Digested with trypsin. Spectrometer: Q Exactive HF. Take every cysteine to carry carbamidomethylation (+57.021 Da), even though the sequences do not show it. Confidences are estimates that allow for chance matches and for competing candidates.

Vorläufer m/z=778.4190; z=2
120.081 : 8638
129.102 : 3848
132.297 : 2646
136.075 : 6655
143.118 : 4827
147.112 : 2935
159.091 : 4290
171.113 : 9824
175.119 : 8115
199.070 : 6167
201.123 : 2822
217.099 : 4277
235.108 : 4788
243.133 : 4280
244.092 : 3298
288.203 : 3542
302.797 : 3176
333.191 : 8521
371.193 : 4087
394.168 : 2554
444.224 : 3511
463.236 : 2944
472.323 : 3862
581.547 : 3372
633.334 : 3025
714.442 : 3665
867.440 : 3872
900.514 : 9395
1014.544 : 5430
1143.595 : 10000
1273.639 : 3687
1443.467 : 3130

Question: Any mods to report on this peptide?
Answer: Nope.

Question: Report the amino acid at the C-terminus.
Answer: Arginine (R).

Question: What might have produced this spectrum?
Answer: VAIEENGEELAILR, near certain

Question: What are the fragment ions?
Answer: 1143.595 (y10), 171.113 (b2), 900.514 (y8), 175.119 (y1), 1014.544 (y9), 143.118 (a2), 472.323 (y4), 714.442 (y6), 288.203 (y2)

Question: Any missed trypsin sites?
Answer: No missed sites.

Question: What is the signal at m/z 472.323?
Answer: What appears at m/z 472.323 is y4, namely the last 4 residues (AILR), charge 1+.